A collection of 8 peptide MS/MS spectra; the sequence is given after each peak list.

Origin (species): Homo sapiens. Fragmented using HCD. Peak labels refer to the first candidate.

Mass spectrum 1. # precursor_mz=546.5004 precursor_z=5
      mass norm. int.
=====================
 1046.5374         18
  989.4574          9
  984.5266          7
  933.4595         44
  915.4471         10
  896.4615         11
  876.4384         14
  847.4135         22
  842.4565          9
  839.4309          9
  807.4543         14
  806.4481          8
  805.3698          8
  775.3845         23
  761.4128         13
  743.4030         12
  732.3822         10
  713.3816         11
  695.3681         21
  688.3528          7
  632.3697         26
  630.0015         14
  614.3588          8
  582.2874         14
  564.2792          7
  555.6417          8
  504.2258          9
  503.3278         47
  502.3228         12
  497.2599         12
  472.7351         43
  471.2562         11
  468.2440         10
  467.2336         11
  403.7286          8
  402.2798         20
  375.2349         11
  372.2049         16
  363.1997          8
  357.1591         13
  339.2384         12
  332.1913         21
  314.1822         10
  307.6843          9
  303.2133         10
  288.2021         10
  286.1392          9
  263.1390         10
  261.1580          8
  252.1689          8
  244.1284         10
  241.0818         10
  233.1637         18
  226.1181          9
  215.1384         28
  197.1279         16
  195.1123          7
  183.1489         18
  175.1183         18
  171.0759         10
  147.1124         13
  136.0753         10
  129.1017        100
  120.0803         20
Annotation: 120.0803: imm. F; 129.1017: y1-H2O; 147.1124: y1; 215.1384: a2; 233.1637: internal-FL-CO; 244.1284: internal-DK; 252.1689: y4 2+; 261.1580: internal-FL; 286.1392: internal-LGD; 303.2133: y2; 307.6843: y5-H2O 2+; 339.2384: internal-LKP; 357.1591: internal-PMQ; 372.2049: y6-H2O 2+; 402.2798: y3; 467.2336: y8 2+; 468.2440: b4-H2O; 471.2562: internal-LDKN; 503.3278: y4; 504.2258: internal-PMQF; 582.2874: b5-H2O; 614.3588: y5-H2O; 630.0015: y16 3+; 632.3697: y5; 695.3681: b6-H2O; 713.3816: b6; 743.4030: y6-H2O; 761.4128: y6; 775.3845: y13 2+; 839.4309: y14 2+; 876.4384: y7; 915.4471: y8-H2O; 933.4595: y8; 984.5266: b17 2+; 1046.5374: y9
Sequence: ELDKNLKPIKPMQFLGDEETVRK
Estimated probability: 0.99
Competing matches: n/a

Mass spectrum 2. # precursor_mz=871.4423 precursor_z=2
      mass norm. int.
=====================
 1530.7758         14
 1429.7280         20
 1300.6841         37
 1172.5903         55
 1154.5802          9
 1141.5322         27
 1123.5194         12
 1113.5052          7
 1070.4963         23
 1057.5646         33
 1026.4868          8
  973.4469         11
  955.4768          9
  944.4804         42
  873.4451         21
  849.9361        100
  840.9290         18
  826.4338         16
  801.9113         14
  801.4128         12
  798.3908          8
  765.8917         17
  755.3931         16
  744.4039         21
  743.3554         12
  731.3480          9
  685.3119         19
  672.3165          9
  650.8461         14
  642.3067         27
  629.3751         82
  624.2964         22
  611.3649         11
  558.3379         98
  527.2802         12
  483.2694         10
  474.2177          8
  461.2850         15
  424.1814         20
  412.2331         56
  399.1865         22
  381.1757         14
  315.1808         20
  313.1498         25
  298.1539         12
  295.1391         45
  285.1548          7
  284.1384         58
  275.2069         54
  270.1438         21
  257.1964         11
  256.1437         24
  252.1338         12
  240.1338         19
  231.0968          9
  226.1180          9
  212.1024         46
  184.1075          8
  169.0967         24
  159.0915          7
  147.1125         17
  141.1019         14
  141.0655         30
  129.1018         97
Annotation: 129.1018: y1-H2O; 141.0655: b1; 141.1019: internal-AP-CO; 147.1125: y1; 159.0915: imm. W; 169.0967: internal-AP; 184.1075: a2; 212.1024: b2; 231.0968: internal-TE; 256.1437: internal-PW-CO; 257.1964: y2-H2O; 275.2069: y2; 284.1384: internal-PW; 285.1548: a3; 295.1391: b3-H2O; 313.1498: b3; 315.1808: internal-WK; 412.2331: internal-PWK; 424.1814: b4-H2O; 461.2850: y3; 474.2177: internal-TEKD; 483.2694: internal-APWK; 558.3379: y4; 629.3751: y5; 650.8461: y11 2+; 685.3119: b6; 744.4039: y6; 765.8917: y13 2+; 798.3908: b7; 801.4128: y14 2+; 801.9113: y14 2+ 13C; 873.4451: y7; 944.4804: y8; 1057.5646: y9; 1113.5052: b10; 1154.5802: y10-H2O; 1172.5903: y10; 1300.6841: y11; 1429.7280: y12; 1530.7758: y13
Sequence: [+43.0058]-PATEKDLAEDAPWKK
Estimated probability: 0.99
Competing matches: n/a

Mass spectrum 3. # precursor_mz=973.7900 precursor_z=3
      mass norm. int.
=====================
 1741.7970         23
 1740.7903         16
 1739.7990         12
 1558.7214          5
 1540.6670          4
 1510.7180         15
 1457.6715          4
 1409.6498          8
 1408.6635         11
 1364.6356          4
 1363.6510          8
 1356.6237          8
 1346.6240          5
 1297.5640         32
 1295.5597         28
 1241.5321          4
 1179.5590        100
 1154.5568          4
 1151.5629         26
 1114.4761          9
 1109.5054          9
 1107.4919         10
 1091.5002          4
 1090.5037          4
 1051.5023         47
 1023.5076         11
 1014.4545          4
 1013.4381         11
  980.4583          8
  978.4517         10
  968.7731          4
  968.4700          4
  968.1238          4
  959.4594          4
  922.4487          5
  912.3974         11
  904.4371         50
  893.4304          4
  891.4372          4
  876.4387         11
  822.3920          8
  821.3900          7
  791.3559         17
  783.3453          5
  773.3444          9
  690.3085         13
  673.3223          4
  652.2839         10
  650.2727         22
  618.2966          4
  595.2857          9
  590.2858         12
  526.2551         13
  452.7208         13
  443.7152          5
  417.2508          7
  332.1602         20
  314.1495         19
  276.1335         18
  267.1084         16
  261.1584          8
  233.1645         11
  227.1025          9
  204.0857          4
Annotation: 227.1025: internal-PE; 233.1645: internal-LF-CO; 261.1584: internal-LF; 267.1084: internal-HE; 276.1335: internal-FQ; 314.1495: internal-PSF-H2O; 332.1602: internal-PSF; 443.7152: b7-H2O 2+; 452.7208: b7 2+; 526.2551: b8 2+; 590.2858: b9 2+; 650.2727: y5; 673.3223: b11-H2O 2+; 690.3085: b5; 773.3444: b6-H2O; 791.3559: b6; 876.4387: a7; 891.4372: y8; 904.4371: b7; 978.4517: y9; 1023.5076: a8; 1051.5023: b8; 1107.4919: y10; 1151.5629: a9; 1179.5590: b9; 1295.5597: y12; 1346.6240: b11-NH3; 1363.6510: b11; 1408.6635: y13; 1510.7180: b12; 1739.7990: y16; 1740.7903: y16 13C; 1741.7970: y16 13C2
Sequence: FRC[+57.0215]PETLFQPSFIGMESAGIHETTY picked at isotope +1
Estimated probability: 0.90
Competing matches: n/a

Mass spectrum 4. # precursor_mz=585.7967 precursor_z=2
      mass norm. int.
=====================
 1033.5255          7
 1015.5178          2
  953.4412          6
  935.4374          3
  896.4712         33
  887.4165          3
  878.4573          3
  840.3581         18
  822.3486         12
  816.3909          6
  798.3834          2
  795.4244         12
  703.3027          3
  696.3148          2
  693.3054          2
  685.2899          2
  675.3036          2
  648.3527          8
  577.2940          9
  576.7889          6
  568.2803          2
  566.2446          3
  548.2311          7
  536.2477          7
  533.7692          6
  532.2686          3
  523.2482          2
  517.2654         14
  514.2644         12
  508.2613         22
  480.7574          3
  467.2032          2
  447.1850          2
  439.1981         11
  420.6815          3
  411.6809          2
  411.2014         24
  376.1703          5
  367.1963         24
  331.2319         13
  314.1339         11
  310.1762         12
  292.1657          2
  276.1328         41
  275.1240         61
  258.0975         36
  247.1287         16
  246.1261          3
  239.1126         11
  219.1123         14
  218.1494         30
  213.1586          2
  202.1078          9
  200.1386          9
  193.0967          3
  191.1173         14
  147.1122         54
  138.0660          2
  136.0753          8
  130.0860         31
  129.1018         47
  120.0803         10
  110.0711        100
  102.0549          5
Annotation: 102.0549: imm. E; 110.0711: imm. H; 120.0803: imm. F; 129.1018: y1-H2O; 130.0860: y1-NH3; 147.1122: y1; 200.1386: y2-H2O; 218.1494: y2; 239.1126: internal-HT; 247.1287: a2; 275.1240: b2; 331.2319: y3; 376.1703: b3; 411.6809: b7-H2O 2+; 420.6815: b7 2+; 508.2613: y9-H2O 2+; 517.2654: y9 2+; 576.7889: prec-H2O 2+; 648.3527: y6; 693.3054: b6-H2O; 795.4244: y7; 822.3486: b7-H2O; 840.3581: b7; 878.4573: y8-H2O; 896.4712: y8; 935.4374: b8-H2O; 953.4412: b8; 1015.5178: y9-H2O; 1033.5255: y9
Sequence: HHTFSTEIAK
Estimated probability: 0.99
Competing matches: n/a

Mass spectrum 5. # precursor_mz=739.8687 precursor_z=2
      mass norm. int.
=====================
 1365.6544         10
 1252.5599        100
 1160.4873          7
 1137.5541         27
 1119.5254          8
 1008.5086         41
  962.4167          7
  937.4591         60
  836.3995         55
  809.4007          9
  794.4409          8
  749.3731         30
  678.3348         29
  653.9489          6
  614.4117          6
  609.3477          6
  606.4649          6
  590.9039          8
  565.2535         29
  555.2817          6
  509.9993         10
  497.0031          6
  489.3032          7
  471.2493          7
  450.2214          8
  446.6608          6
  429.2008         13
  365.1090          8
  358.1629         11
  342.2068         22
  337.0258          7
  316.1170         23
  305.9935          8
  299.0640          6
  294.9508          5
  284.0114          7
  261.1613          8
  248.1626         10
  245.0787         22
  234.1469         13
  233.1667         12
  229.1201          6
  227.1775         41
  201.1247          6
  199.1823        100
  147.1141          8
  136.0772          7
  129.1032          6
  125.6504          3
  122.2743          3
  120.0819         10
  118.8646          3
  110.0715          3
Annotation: 129.1032: y1-H2O; 147.1141: y1; 199.1823: a2; 201.1247: internal-LD-CO; 227.1775: b2; 229.1201: internal-LD; 234.1469: y2; 245.0787: internal-DE; 316.1170: internal-DEA; 342.2068: b3; 358.1629: internal-LDE; 429.2008: internal-LDEA; 450.2214: y4; 471.2493: b4; 565.2535: y5; 678.3348: y6; 749.3731: y7; 836.3995: y8; 937.4591: y9; 1008.5086: y10; 1119.5254: y11-H2O; 1137.5541: y11; 1252.5599: y12; 1365.6544: y13
Sequence: ILDEATSALDSESK
Estimated probability: 0.99
Competing matches: n/a

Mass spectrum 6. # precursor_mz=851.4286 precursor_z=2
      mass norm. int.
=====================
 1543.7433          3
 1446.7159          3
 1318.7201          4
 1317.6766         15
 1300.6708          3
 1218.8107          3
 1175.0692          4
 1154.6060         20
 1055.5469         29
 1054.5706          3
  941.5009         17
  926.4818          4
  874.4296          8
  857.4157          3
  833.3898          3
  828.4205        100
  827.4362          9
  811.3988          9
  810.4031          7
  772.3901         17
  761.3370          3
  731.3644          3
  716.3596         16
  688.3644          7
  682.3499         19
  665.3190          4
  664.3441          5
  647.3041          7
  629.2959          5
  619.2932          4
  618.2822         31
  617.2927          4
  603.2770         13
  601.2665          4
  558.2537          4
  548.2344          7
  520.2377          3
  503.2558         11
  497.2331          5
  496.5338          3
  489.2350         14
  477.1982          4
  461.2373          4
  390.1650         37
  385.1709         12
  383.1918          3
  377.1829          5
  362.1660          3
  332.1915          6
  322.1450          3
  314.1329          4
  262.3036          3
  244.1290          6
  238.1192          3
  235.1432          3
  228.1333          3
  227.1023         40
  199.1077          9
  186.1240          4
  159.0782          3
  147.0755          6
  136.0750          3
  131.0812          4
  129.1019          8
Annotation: 131.0812: a2; 136.0750: imm. Y; 147.0755: y1; 159.0782: b2; 186.1240: internal-GK; 199.1077: internal-PE-CO; 227.1023: internal-PE; 228.1333: a3; 238.1192: b3-H2O; 314.1329: internal-SPE; 332.1915: y3; 377.1829: internal-YVN; 383.1918: internal-PIN[+0.9840]G; 385.1709: b4; 390.1650: internal-PEY; 477.1982: internal-SPEY; 489.2350: internal-PEYV; 497.2331: internal-PIN[+0.9840]GN; 503.2558: y5; 520.2377: a5; 548.2344: b5; 603.2770: internal-PEYVN; 618.2822: y6; 629.2959: b6-H2O; 647.3041: b6; 716.3596: internal-PEYVNL; 731.3644: y7; 761.3370: b7; 772.3901: y14 2+; 811.3988: y8-NH3; 828.4205: y8; 874.4296: b8; 941.5009: y9; 1055.5469: y10; 1154.6060: y11; 1317.6766: y12; 1446.7159: y13
Sequence: ASPEYVNLPIN[+0.9840]GNGKQ
Estimated probability: 0.95
Competing matches: n/a

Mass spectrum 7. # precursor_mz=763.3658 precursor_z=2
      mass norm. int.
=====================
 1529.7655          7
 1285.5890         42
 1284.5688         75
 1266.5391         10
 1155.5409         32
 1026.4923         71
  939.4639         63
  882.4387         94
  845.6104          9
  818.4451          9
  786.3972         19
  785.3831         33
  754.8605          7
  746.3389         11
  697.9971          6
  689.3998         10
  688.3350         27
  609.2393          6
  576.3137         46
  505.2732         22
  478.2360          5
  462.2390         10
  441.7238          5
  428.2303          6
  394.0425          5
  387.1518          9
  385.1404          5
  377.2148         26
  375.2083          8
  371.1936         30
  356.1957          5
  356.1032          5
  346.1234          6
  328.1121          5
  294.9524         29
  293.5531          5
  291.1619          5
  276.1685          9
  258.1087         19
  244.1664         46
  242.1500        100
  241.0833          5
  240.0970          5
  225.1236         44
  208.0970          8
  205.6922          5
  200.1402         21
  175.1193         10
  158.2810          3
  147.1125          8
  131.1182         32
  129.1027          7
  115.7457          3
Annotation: 129.1027: y1-H2O; 147.1125: y1; 225.1236: b2-NH3; 240.0970: internal-QE-H2O; 242.1500: b2; 244.1664: y2; 258.1087: internal-QE; 328.1121: internal-EES-H2O; 346.1234: internal-EES; 371.1936: b3; 375.2083: y3; 387.1518: internal-QEE; 441.7238: y8 2+; 462.2390: y4; 688.3350: y6; 754.8605: prec-NH3 2+; 785.3831: y7; 882.4387: y8; 939.4639: y9; 1026.4923: y10; 1155.5409: y11; 1284.5688: y12
Sequence: LQEESGPPPESMPK
Estimated probability: 0.99
Competing matches: n/a

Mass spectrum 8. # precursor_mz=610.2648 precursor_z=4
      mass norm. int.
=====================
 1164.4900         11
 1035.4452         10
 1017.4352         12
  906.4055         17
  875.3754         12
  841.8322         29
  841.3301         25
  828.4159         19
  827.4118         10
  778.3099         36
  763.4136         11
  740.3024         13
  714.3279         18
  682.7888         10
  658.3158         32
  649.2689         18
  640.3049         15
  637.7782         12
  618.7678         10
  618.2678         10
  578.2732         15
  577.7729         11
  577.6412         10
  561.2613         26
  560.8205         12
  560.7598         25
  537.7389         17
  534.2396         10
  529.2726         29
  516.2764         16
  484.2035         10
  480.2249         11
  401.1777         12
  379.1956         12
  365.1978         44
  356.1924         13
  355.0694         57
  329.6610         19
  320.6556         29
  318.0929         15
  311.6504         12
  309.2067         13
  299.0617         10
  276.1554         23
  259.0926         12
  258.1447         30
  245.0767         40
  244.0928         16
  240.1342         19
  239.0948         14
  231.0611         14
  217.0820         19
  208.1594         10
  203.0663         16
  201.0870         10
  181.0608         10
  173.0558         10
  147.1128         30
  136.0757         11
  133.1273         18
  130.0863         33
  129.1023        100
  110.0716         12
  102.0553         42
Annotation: 102.0553: a1; 259.0926: y2-H2O; 318.0929: internal-SDD; 320.6556: b5-H2O 2+; 329.6610: b5 2+; 379.1956: b6 2+; 401.1777: b3; 480.2249: b8 2+; 529.2726: b4; 534.2396: y4; 537.7389: b9 2+; 618.2678: y10 2+; 618.7678: y10 2+ 13C; 637.7782: b11 2+; 640.3049: b5-H2O; 649.2689: y5; 658.3158: b5; 682.7888: y11 2+; 740.3024: y12 2+; 778.3099: y6; 841.3301: y14 2+; 841.8322: y14 2+ 13C; 906.4055: y7; 1017.4352: y8-H2O; 1035.4452: y8; 1164.4900: y9
Sequence: ERDKEVSDDEAEEKEDKEEE
Estimated probability: 0.99
Competing matches: n/a